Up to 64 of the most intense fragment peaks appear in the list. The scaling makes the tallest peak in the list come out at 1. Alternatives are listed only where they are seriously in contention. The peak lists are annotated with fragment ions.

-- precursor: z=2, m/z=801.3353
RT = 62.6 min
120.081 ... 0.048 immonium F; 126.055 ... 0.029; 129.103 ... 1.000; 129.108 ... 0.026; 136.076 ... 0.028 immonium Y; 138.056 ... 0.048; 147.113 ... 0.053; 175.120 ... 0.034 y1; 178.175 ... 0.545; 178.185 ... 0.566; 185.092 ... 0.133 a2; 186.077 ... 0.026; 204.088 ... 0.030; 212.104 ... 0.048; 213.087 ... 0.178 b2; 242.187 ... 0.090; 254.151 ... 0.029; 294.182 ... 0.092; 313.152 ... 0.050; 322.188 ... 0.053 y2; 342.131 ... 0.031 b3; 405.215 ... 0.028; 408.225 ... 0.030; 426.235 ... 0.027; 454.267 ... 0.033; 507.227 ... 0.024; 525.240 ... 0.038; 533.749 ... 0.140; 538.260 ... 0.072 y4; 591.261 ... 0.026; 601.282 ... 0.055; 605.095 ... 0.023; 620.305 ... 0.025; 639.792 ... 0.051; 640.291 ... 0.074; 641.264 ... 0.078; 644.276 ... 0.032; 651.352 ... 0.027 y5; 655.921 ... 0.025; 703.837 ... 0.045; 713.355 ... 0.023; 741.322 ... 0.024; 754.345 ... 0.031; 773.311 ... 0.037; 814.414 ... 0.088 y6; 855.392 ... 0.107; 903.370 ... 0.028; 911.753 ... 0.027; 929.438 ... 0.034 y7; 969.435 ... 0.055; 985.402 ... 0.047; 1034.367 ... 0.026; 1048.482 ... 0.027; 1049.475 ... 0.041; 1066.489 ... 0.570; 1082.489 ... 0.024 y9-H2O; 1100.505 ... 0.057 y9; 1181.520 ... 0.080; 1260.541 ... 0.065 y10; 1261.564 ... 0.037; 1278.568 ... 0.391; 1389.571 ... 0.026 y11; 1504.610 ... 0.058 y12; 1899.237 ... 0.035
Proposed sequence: PDEC(cam)GNDYISEFR
Posterior probability: 99%
PTMs: carbamidomethylation on C4
Chemical formula: C67H96N18O26S
Theoretical neutral mass: 1600.6464 Da
Precursor error: +6.0 ppm
Termini: one end was not made by the enzyme
Order taken from the database: G5-N6, S10-E11

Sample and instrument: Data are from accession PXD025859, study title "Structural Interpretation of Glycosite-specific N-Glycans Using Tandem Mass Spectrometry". Sample conditions: organism: Mus musculus; material: brain; treatment: fucosidase. The digesting enzyme was trypsin. MS instrument: Orbitrap Fusion Lumos | fragmentation: HCD.